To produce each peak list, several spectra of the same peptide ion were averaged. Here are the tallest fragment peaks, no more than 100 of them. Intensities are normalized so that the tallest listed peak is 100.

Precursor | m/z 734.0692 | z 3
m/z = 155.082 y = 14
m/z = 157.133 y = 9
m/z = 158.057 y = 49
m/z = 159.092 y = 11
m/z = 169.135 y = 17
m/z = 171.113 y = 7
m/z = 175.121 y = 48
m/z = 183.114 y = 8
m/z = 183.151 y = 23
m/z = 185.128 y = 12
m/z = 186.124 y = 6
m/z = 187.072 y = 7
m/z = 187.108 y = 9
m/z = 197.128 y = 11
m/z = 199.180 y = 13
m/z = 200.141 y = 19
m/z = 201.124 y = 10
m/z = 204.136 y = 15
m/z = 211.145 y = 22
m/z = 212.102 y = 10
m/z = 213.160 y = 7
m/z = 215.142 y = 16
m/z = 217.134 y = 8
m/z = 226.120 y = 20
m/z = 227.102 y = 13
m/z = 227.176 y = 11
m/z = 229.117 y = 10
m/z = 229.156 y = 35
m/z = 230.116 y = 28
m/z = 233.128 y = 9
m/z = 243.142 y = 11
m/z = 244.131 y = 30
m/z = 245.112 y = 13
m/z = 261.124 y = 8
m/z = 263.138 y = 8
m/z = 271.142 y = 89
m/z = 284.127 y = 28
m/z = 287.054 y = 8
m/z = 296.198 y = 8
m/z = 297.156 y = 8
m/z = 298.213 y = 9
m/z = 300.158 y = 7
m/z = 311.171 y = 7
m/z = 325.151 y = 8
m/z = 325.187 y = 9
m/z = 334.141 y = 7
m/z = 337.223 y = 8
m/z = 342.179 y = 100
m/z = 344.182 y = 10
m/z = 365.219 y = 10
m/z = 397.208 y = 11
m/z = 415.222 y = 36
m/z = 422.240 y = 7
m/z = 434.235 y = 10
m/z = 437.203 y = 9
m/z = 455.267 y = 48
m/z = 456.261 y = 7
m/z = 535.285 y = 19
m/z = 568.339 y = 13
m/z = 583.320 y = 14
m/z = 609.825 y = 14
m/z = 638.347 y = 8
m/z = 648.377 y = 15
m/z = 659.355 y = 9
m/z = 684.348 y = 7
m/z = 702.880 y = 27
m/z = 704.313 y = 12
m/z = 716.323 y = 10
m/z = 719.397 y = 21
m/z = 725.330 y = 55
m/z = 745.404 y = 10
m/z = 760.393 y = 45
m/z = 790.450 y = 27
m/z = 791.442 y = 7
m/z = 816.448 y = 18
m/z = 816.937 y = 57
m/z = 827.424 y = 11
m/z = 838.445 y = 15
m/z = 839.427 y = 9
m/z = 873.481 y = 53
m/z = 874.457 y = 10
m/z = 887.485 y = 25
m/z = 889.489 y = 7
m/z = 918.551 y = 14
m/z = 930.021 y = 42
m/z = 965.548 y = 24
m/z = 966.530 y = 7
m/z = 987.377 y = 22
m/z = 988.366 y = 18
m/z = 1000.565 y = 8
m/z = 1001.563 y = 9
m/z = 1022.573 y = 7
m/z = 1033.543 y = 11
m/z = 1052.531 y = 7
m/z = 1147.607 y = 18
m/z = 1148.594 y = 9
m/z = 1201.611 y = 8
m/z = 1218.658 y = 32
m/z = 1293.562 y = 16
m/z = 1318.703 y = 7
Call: [Carbamyl]-NLALLLDSVANDKAALTATSR
Conf.: secure
Also possible: none found
Modified residues: carbamylation on the N-terminus
Formula: C93H162N28O33
Calculated mass: 2199.1859 Da
Bonds covered: 18 of 20
Residues whose order the peaks leave open: A18-S20
Ion assignments: 175.121: y(1)+, 434.235: y(4)+, 535.285: y(5)+, 648.377: y(6)+, 719.397: y(7)+, 790.450: y(8)+, 918.551: y(9)+, 1033.543: y(10)+, 1147.607: y(11)+, 1218.658: y(12)+, 609.825: y(12)++, 659.355: y(13)++, 702.880: y(14)++, 760.393: y(15)++, 816.937: y(16)++, 873.481: y(17)++, 930.021: y(18)++, 965.548: y(19)++, 158.057: b(1)+, 271.142: b(2)+, 342.179: b(3)+, 455.267: b(4)+, 568.339: b(5)+, 1201.611: y(12)-NH3+, 325.151: b(3)-NH3+, 243.142: a(2)+, 157.133: int LA-CO, 171.113: int VA, 185.128: int LA, 187.108: int SV, 197.128: int LT-H2O, 199.180: int LL-CO, 200.141: int KA, 201.124: int LD-CO, 215.142: int LT, 227.176: int LL, 229.117: int LD, 244.131: int DK, 298.213: int LAL, 415.222: int LDSV, 791.442: y(8)+ isotope, 1148.594: y(11)+ isotope

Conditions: Sample from Escherichia coli. Precursor fragmentation: HCD.